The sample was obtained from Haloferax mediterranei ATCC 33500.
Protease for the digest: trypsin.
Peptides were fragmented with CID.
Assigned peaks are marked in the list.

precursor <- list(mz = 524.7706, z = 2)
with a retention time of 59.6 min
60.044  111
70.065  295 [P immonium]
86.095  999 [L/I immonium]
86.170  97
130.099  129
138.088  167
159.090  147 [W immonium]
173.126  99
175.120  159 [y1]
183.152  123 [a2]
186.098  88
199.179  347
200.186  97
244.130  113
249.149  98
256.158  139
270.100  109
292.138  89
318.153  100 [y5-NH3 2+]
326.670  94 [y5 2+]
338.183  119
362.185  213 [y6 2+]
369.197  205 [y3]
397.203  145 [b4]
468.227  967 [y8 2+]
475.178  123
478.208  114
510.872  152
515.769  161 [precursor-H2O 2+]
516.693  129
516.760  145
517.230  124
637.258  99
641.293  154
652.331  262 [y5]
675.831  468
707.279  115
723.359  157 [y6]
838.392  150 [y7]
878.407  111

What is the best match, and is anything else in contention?
LPDAPWHGR (99%)